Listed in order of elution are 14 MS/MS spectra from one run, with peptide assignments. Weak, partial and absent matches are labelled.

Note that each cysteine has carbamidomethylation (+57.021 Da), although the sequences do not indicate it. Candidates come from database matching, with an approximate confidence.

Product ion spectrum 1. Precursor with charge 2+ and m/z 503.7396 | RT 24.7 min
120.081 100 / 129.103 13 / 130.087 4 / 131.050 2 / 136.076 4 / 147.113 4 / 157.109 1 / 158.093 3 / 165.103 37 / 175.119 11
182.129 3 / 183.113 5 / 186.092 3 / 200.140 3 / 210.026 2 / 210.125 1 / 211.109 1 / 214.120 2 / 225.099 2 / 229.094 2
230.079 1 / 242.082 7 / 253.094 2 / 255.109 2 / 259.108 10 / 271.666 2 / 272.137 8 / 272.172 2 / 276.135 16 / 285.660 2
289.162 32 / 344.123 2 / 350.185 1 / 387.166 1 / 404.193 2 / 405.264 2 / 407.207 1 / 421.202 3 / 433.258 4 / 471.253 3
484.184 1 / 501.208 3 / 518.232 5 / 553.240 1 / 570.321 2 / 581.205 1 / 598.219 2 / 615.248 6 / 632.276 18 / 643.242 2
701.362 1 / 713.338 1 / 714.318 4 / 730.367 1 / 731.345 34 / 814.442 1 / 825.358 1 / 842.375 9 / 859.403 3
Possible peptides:
1. FQVNNN(+0.98)NR (98%)
Annotated peaks: 120.08: imm. F; 731.35: y_6; 289.16: y_2; 632.28: y_5; 276.14: b_2; 175.12: y_1; 259.11: b_2-NH3; 842.38: y_7-NH3; 272.14: y_2-NH3; 615.25: y_5-NH3; 518.23: y_4; 714.32: y_6-NH3; 501.21: y_4-NH3; 859.40: y_7; 158.09: y_1-NH3; 229.09: int(NN); 404.19: y_3; 214.12: int(VN); 344.12: int(NNN(+0.98)); 230.08: int(NN(+0.98)); 387.17: y_3-NH3; 157.11: y_1-H2O

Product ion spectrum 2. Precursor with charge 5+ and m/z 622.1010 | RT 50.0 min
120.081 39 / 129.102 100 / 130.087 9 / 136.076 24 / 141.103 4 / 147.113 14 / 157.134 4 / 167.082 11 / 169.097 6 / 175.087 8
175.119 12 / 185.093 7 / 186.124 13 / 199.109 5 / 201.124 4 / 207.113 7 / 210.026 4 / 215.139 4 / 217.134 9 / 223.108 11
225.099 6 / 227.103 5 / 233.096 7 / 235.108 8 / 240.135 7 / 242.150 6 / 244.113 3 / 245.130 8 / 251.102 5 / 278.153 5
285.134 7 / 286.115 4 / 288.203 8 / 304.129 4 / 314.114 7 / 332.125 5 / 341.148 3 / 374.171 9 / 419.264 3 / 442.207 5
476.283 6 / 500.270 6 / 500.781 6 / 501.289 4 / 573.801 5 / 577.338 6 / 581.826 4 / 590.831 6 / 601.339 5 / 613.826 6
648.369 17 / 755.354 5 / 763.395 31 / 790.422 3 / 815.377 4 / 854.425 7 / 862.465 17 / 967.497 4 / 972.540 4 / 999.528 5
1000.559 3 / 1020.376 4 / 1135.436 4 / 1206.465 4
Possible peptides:
1. GKW(+15.99)EKPFEPENTKEEDFHVDATTTVR (30%)
2. anything else (70%)
Annotated peaks: 120.08: imm. F; 763.40: y_7; 648.37: y_6; 862.47: y_8; 186.12: b_2; 175.12: y_1; 374.17: int(PFE); 169.10: b_2-NH3; 500.27: y_9++; 577.34: y_5; 476.28: y_4; 999.53: y_9; 573.80: y_10++; 341.15: int(PEN)

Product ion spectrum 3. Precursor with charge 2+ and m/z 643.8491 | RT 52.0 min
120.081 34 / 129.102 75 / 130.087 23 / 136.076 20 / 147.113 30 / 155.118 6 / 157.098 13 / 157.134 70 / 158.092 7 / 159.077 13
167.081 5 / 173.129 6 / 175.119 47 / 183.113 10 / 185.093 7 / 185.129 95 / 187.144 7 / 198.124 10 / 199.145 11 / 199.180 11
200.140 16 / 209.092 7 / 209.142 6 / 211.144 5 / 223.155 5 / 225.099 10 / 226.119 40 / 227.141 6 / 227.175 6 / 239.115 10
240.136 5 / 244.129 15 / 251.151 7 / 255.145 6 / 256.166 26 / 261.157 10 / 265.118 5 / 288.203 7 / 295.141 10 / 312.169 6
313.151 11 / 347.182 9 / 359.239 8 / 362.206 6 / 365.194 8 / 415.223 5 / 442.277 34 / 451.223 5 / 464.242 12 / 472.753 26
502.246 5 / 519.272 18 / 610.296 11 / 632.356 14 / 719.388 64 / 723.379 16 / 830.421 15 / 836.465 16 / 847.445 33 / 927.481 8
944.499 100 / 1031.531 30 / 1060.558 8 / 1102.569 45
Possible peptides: unidentified

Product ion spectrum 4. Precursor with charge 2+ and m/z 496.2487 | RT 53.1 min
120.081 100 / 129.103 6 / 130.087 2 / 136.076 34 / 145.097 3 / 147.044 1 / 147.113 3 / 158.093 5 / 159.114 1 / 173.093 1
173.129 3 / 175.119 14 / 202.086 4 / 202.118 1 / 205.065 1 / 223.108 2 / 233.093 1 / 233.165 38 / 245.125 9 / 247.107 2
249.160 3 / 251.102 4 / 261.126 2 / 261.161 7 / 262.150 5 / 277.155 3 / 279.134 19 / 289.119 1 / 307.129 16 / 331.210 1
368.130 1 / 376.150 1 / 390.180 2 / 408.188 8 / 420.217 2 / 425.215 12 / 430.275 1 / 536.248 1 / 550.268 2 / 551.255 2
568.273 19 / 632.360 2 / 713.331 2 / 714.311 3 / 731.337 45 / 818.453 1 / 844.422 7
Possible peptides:
1. FLYE(+14.02)YSR (90%)
Annotated peaks: 120.08: imm. F; 731.34: y_5; 233.17: a_2; 136.08: imm. Y; 279.13: int(YE(+14.02)-CO); 568.27: y_4; 307.13: int(YE(+14.02)); 175.12: y_1; 425.22: y_3; 245.13: y_2-NH3; 408.19: y_3-NH3; 844.42: y_6; 261.16: b_2; 158.09: y_1-NH3; 262.15: y_2; 251.10: int(YS); 249.16: int(LY-CO); 277.16: int(LY); 714.31: y_5-NH3; 223.11: int(YS-CO); 713.33: y_5-H2O; 550.27: y_4-H2O; 420.22: int(LYE(+14.02)); 289.12: int(YE(+14.02)-H2O); 233.09: int(YS-H2O)

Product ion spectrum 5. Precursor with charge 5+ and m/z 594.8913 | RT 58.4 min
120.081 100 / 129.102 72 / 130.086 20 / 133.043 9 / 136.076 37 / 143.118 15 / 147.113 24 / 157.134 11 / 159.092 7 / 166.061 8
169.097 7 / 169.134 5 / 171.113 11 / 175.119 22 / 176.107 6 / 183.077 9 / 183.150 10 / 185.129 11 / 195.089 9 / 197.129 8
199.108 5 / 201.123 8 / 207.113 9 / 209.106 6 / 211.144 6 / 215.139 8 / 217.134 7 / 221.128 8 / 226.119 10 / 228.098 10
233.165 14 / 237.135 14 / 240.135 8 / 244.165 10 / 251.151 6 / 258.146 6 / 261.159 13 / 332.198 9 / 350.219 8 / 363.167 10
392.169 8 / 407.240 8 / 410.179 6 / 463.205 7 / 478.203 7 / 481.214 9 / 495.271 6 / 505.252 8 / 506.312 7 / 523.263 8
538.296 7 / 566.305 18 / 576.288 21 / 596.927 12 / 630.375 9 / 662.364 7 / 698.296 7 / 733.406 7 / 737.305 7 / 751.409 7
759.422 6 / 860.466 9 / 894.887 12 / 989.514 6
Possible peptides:
1. VHLGVSSAFLAVPTEKNEESHCVCGNK at M+1 (90%)
Annotated peaks: 120.08: imm. F; 129.10: y_1-H2O; 147.11: y_1; 130.09: y_1-NH3; 237.14: b_2; 261.16: y_2; 596.93: y_15+++; 894.89: y_15++; 332.20: int(AFL); 133.04: imm. C(cam); 350.22: b_3; 407.24: b_4; 751.41: b_8; 733.41: b_8-H2O; 737.31: y_6; 506.31: b_5; 478.20: y_4; 662.36: b_7-H2O

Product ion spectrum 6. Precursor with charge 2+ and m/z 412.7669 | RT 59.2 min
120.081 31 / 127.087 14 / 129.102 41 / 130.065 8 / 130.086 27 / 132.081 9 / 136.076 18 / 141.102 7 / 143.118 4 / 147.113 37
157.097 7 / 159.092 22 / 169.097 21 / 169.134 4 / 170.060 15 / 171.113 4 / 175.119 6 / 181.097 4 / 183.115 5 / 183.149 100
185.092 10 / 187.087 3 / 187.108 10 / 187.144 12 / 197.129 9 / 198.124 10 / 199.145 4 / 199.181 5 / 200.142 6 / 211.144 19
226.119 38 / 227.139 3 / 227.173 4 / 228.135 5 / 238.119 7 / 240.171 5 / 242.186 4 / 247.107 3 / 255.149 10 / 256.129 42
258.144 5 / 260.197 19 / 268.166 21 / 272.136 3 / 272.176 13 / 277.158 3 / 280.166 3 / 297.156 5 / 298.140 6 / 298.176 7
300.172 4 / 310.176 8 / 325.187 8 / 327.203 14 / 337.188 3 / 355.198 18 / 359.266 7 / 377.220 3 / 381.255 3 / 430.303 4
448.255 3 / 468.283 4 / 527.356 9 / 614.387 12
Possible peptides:
1. (+26.02)-ALSPAVLK (70%)
2. PSLPAVLK (10%)
3. anything else (20%)
More than one sequence is compatible with the scan.
Annotated peaks, assuming the first: 183.15: a_2; 256.13: int(SPA); 129.10: y_1-H2O; 147.11: y_1; 130.09: y_1-NH3; 268.17: int(PAV); 211.14: b_2; 260.20: y_2; 355.20: int(SPAV); 614.39: y_6; 527.36: y_5; 359.27: y_3; 298.18: b_3; 238.12: int(SPA-H2O); 430.30: y_4; 242.19: y_2-H2O; 280.17: b_3-H2O; 377.22: b_4-H2O; 448.26: b_5-H2O

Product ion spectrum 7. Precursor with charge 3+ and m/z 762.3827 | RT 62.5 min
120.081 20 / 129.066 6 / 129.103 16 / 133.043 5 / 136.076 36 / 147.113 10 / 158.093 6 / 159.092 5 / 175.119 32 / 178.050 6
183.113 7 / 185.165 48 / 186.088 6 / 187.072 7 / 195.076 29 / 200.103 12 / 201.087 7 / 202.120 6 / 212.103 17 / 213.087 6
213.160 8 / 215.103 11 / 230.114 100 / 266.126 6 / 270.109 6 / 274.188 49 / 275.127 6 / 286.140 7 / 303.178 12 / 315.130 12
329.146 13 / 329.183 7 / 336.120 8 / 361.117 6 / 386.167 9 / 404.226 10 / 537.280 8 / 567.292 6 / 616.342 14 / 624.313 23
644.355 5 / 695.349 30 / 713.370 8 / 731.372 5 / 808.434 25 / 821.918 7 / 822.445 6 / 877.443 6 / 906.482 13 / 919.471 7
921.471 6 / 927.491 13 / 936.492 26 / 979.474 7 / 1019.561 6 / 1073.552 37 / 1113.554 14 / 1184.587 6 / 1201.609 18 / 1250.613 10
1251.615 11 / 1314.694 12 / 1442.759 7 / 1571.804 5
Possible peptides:
1. TQVN(+0.98)AQAEQLQHQLAGYTQR (80%)
2. TQVNAQAEQLQHQLAGYTQR at M+1 (15%)
A deamidated peptide is hard to tell from a heavier isotope of the unmodified one.
Annotated peaks, assuming the first: 230.11: b_2; 1073.55: y_9; 136.08: imm. Y; 175.12: y_1; 695.35: y_6; 936.49: y_8; 808.43: y_7; 624.31: y_5; 1201.61: y_10; 212.10: b_2-H2O; 329.15: int(QAE); 303.18: y_2; 200.10: int(AQ); 1314.69: y_11; 315.13: int(N(+0.98)AQ); 215.10: int(VN(+0.98)); 404.23: y_3; 386.17: int(N(+0.98)AQA); 713.37: y_12-NH3++; 537.28: y_9++; 1442.76: y_12; 286.14: int(VN(+0.98)A); 919.47: y_8-NH3; 201.09: int(AE); 187.07: int(N(+0.98)A); 329.18: b_3; 821.92: y_14++; 129.07: int(AG); 1184.59: y_10-NH3; 202.12: a_2; 921.47: y_16++; 877.44: y_15-NH3++; 266.13: int(QH); 213.09: b_2-NH3; 158.09: y_1-NH3; 567.29: y_4; 1571.80: y_13

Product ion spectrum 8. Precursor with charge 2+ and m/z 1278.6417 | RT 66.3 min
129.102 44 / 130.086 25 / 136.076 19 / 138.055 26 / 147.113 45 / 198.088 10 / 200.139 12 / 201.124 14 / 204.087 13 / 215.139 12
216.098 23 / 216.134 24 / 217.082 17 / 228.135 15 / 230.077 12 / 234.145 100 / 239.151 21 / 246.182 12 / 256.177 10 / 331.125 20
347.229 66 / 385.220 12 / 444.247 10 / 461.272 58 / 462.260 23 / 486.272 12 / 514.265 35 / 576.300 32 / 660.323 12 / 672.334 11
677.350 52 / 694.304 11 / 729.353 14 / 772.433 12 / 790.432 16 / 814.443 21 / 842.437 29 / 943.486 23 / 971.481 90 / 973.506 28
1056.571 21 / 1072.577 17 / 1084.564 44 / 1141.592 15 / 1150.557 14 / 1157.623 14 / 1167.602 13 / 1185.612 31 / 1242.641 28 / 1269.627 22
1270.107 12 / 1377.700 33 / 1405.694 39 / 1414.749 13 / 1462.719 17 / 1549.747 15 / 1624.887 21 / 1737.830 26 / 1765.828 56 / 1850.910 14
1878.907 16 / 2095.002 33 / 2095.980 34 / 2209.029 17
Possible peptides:
1. VREEGTGLELTGYGSSEITN(+0.98)NLSK at M+1 (50%)
2. VREEGTGLELTGYGSSEITNN(+0.98)LSK at M+1 (40%)
Annotated peaks, assuming the first: 234.15: y_2; 971.48: b_9; 347.23: y_3; 461.27: y_4; 1765.83: b_17; 677.35: y_6; 147.11: y_1; 129.10: y_1-H2O; 1084.56: b_10; 1405.69: b_13; 514.27: b_4; 1377.70: a_13; 2095.00: b_20; 576.30: y_5; 1185.61: b_11; 842.44: b_8; 1242.64: b_12; 1737.83: a_17; 130.09: y_1-NH3; 216.13: y_2-H2O; 216.10: int(GTG); 943.49: a_9; 1269.63: parent-NH3++; 1056.57: a_10; 814.44: a_8; 239.15: b_2-NH3; 331.13: int(TN(+0.98)N); 136.08: imm. Y; 1462.72: b_14; 217.08: int(SE); 2209.03: b_21; 790.43: y_7; 1878.91: b_18; 228.14: int(NL); 1549.75: b_15; 1150.56: y_11; 1157.62: a_11; 1850.91: a_18; 201.12: int(LS); 729.35: b_7; 1167.60: b_11-H2O; 230.08: int(N(+0.98)N); 660.32: y_6-NH3; 215.14: int(LT); 200.14: int(NL-CO); 385.22: b_3; 672.33: b_6; 198.09: int(GTG-H2O); 256.18: b_2; 444.25: y_4-NH3

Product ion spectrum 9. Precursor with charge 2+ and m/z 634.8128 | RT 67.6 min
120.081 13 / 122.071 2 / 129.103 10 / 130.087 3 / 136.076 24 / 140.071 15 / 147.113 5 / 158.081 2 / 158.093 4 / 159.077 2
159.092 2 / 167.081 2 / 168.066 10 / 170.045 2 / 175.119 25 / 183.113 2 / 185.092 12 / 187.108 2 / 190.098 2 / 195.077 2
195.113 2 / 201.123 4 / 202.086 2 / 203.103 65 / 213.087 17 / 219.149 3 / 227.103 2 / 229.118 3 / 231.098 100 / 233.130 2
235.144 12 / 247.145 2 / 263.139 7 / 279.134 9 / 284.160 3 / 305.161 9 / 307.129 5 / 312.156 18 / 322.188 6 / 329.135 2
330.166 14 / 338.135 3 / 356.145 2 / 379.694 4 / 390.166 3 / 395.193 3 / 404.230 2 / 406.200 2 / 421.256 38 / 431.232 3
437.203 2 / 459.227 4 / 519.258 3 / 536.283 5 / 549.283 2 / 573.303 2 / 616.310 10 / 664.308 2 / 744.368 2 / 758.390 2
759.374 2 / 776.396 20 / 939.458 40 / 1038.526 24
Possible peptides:
1. TEVYE(+14.02)PDVFR (90%)
Annotated peaks: 231.10: b_2; 203.10: a_2; 939.46: y_7; 421.26: y_3; 175.12: y_1; 1038.53: y_8; 136.08: imm. Y; 776.40: y_6; 312.16: b_3-H2O; 213.09: b_2-H2O; 330.17: b_3; 120.08: imm. F; 235.14: int(VY-CO); 616.31: y_5-NH3; 305.16: y_2-NH3; 279.13: int(YE(+14.02)-CO); 263.14: int(VY); 322.19: y_2; 307.13: int(YE(+14.02)); 536.28: y_4; 158.09: y_1-NH3; 379.69: y_6-H2O++; 201.12: int(EV-CO); 459.23: int(PDVF); 519.26: y_4-NH3; 219.15: int(VF-CO); 338.14: int(E(+14.02)PD-H2O); 229.12: int(EV); 759.37: y_6-NH3; 758.39: y_6-H2O; 247.15: int(VF); 404.23: y_3-NH3; 356.15: int(E(+14.02)PD); 406.20: int(VYE(+14.02))

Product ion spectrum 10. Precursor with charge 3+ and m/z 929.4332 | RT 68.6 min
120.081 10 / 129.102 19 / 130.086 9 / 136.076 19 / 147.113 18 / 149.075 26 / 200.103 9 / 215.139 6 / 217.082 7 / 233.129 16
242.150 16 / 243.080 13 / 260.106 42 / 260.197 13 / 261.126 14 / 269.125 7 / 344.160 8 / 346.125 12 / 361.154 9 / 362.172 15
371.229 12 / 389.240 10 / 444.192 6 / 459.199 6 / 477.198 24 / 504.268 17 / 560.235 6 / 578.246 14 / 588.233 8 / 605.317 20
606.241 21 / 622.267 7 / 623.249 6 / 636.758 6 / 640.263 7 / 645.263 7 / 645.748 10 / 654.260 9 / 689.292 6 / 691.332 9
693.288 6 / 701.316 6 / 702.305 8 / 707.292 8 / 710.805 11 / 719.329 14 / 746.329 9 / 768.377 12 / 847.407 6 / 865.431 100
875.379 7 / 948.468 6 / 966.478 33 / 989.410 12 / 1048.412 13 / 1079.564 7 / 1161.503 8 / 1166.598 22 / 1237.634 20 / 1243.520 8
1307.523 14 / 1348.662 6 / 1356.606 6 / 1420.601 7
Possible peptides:
1. MQTTFHENM(+15.99)GNLQASLTPYTDELK at M+1 (99%)
Annotated peaks: 865.43: y_7; 260.11: b_2; 966.48: y_8; 477.20: int(PYTD); 1166.60: y_10; 606.24: int(PYTDE); 1237.63: y_11; 605.32: y_5; 136.08: imm. Y; 129.10: y_1-H2O; 147.11: y_1; 504.27: y_4; 242.15: int(LQ); 233.13: int(PY-CO); 362.17: int(TPY); 719.33: int(PYTDEL); 261.13: int(PY); 1307.52: b_11; 243.08: b_2-NH3; 260.20: y_2; 768.38: y_6; 346.13: int(TDE); 989.41: b_8; 371.23: y_3-H2O; 710.81: b_12++; 120.08: imm. F; 645.75: b_11-NH3++; 389.24: y_3; 361.15: b_3; 654.26: b_11++; 746.33: b_6; 200.10: int(QA); 130.09: y_1-NH3; 588.23: b_10-H2O++; 344.16: int(TPY-H2O); 1243.52: b_11-CH4SO; 217.08: int(TD); 1420.60: b_12; 645.26: b_11-H2O++; 1079.56: y_9; 875.38: b_7; 215.14: int(LT); 1348.66: y_12-NH3; 948.47: y_8-H2O; 1356.61: b_12-CH4SO; 444.19: b_4-H2O

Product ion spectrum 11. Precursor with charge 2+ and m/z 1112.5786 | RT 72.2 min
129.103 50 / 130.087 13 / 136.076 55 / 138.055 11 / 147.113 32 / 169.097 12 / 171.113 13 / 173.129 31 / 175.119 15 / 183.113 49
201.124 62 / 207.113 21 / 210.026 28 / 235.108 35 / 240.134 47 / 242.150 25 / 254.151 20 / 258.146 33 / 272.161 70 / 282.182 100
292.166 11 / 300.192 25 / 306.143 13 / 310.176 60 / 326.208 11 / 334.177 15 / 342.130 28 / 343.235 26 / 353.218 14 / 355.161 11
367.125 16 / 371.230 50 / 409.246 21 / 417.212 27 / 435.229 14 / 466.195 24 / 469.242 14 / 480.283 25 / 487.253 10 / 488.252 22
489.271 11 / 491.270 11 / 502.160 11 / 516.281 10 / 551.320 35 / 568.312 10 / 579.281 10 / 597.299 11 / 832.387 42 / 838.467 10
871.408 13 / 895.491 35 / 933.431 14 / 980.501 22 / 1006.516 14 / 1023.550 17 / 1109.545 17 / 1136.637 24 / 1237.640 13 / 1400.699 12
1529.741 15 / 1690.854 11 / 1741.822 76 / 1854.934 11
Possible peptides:
1. VTVAYAEN(-17.03)GTVLQGSTVAAVYK (70%)
2. anything else (30%)
Annotated peaks: 282.18: b_3-H2O; 272.16: int(TVA); 201.12: b_2; 310.18: y_2; 136.08: imm. Y; 129.10: y_1-H2O; 371.23: b_4; 183.11: b_2-H2O; 240.13: int(GTV-H2O); 895.49: y_9; 235.11: int(AY); 551.32: y_5; 258.15: int(GTV); 147.11: y_1; 173.13: a_2; 343.24: a_4; 300.19: b_3; 242.15: int(LQ); 480.28: y_4; 1136.64: y_11; 207.11: int(AY-CO); 409.25: y_3; 254.15: int(TVA-H2O); 1023.55: y_10; 334.18: int(VAY); 353.22: b_4-H2O; 1006.52: y_10-NH3; 130.09: y_1-NH3; 171.11: int(VA); 306.14: int(AYA); 1690.85: y_17; 292.17: y_2-H2O; 355.16: int(N(-17.03)GTV); 838.47: y_8; 516.28: b_5-H2O

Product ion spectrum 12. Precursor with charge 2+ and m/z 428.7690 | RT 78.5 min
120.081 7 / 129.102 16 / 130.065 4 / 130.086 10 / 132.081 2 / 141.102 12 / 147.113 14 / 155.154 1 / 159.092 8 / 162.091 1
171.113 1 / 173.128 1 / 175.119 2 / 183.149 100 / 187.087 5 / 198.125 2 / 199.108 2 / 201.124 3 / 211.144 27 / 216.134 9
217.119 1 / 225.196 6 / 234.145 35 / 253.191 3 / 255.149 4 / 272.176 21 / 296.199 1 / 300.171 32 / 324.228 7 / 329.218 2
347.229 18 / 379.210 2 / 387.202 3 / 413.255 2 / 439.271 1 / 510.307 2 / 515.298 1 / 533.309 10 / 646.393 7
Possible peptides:
1. (+26.02)-ALLWLSK (90%)
Annotated peaks: 183.15: a_2; 234.15: y_2; 300.17: int(LW); 211.14: b_2; 272.18: int(LW-CO); 347.23: y_3; 129.10: y_1-H2O; 147.11: y_1; 130.09: y_1-NH3; 533.31: y_4; 216.13: y_2-H2O; 159.09: imm. W; 324.23: b_3; 646.39: y_5; 201.12: int(LS); 387.20: int(WLS); 413.26: int(LLW); 329.22: y_3-H2O; 510.31: b_4; 515.30: y_4-H2O; 173.13: int(LS-CO); 217.12: y_2-NH3

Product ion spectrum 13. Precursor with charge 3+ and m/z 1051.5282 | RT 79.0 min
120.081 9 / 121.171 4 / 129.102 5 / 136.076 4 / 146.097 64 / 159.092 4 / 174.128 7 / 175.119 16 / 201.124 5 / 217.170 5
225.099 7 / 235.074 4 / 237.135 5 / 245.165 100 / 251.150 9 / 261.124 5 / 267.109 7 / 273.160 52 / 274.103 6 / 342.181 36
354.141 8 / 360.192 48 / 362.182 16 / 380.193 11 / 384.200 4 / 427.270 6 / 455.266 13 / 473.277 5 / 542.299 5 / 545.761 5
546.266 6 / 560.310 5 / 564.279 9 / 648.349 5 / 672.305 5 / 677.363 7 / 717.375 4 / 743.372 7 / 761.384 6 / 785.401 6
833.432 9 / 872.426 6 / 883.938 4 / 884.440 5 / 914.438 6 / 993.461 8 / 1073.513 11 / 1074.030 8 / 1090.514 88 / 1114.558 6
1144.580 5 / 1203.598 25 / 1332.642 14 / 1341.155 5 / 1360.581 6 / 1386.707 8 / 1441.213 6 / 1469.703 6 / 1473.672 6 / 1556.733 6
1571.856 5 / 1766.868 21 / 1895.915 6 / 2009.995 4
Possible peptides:
1. (+26.02)-VFSLSNSFVHLEPLSHELPCGQTQMIR (90%)
Annotated peaks: 245.17: a_2; 1090.51: y_9; 273.16: b_2; 360.19: b_3; 342.18: b_3-H2O; 1203.60: y_10; 1766.87: y_15; 175.12: y_1; 1332.64: y_11; 455.27: b_4-H2O; 380.19: y_6-NH3++; 251.15: int(HL); 120.08: imm. F; 833.43: y_7; 564.28: b_10-NH3++; 354.14: int(SHE); 993.46: y_8; 1386.71: b_12; 677.36: int(PLSHEL); 267.11: int(HE); 743.37: b_7-H2O; 225.10: int(SH); 1469.70: y_12; 761.38: b_7; 1114.56: y_19-NH3++; 546.27: y_9++ isotope; 1556.73: y_13; 1895.92: y_16; 560.31: b_5; 648.35: y_5; 545.76: y_9++; 884.44: y_15++ isotope; 237.14: int(VH); 201.12: int(SL); 1144.58: b_10; 542.30: b_5-H2O; 473.28: b_4; 883.94: y_15++; 384.20: int(FVH)

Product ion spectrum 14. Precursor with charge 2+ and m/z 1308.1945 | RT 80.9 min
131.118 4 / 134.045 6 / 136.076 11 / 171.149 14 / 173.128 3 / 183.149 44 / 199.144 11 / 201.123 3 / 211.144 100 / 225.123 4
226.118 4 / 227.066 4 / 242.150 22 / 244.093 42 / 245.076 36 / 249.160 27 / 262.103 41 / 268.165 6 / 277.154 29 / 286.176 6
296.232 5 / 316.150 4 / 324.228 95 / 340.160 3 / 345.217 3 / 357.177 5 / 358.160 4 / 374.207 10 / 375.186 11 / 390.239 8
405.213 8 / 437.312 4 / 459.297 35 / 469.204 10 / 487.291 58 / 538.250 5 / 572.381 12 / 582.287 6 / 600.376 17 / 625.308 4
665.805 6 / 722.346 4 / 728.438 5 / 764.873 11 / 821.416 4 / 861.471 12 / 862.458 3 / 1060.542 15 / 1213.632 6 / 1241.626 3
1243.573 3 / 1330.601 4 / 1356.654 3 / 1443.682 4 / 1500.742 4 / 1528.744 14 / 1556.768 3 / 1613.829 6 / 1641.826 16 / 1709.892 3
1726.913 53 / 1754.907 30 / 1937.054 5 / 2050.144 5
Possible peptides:
1. VVSLDENFRPQNELIPLLYIQD (90%)
Annotated peaks: 324.23: int(LIP); 487.29: int(PLLY); 1726.91: a_15; 244.09: y_2-H2O; 262.10: y_2; 245.08: y_2-NH3; 1754.91: b_15; 600.38: int(PLLYI); 1641.83: b_14; 1060.54: b_9; 1528.74: b_13; 171.15: a_2; 861.47: y_7; 764.87: b_13++; 199.14: b_2; 136.08: imm. Y; 375.19: y_3; 469.20: int(PQNE); 390.24: int(LLY); 405.21: int(YIQ); 286.18: b_3; 582.29: int(PQNEL); 1613.83: a_14; 268.17: b_3-H2O; 134.05: y_1; 728.44: int(PLLYIQ); 538.25: y_4; 357.18: y_3-H2O; 437.31: int(LIPL); 821.42: b_14++; 358.16: y_3-NH3; 316.15: int(SLD); 1500.74: a_13; 340.16: int(PQN)

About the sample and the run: The sample was digested using trypsin. Instrument used: Q Exactive. Fragmentation used: HCD.